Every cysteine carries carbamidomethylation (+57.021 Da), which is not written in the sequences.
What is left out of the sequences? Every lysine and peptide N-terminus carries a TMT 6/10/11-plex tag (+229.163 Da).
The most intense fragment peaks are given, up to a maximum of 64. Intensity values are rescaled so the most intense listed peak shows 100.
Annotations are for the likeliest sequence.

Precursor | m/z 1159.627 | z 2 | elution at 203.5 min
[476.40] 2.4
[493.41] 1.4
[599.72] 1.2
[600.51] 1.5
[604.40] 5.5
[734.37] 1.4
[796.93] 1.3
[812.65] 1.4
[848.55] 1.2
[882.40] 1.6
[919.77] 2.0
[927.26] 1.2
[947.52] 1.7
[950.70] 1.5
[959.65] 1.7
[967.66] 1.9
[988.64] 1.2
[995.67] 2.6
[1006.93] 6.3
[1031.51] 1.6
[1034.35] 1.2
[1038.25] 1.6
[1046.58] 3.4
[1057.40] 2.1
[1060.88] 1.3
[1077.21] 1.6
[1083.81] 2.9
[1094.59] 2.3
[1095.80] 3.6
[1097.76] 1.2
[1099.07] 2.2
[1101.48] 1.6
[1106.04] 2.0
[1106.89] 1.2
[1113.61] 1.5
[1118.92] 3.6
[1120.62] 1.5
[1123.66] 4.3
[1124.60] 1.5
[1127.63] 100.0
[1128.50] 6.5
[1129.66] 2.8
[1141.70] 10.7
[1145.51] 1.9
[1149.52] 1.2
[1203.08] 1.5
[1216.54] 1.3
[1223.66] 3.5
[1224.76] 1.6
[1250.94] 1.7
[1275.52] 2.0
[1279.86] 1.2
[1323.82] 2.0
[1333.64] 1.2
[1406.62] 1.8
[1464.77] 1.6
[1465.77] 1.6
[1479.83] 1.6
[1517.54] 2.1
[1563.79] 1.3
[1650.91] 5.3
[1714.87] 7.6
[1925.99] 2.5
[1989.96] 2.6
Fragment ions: 1095.80 is y9 | 1323.82 is y11 | 1714.87 is y14 | 1989.96 is y16 | 476.40 is b2 | 604.40 is b3 | 1094.59 is b7 | 1223.66 is b8
ID: VFQPFFVELTM[Oxidation]PYSVIR - 90%
Elemental formula: C109[13C]4H169N22[15N]O27S; Calculated mass: 2317.2384 Da; Intensity explained: 12%; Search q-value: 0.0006; Protein: Alpha-2-macroglobulin (A2M, Q7SIH1); Taxon: Bos taurus; Residues the ladder does not order: P4-F6, L9-R17

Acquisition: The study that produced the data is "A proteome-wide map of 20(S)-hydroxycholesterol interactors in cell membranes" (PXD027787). This one is from Mus musculus. A biotinylated, photoreactive chemoproteomics probe mimicking the osteogenic oxysterol 20(S)-hydroxycholesterol was used to map its protein interactors in membranes of living mouse fibroblasts. Probe pulldowns with competition by 20(S)-hydroxycholesterol and related sterols were quantified by TMT multiplexing or label-free analysis. The sample: strain: NIH3T3; material: cell lysate; extract: biotinylated 20(S)-hydroxycholesterol probe pulldown; method: TMT6plex labelling, real-time search. Digestion enzyme: trypsin. Tandem mass spectra were obtained by CID. Fragment masses are of low resolution, good to about 0.5 m/z.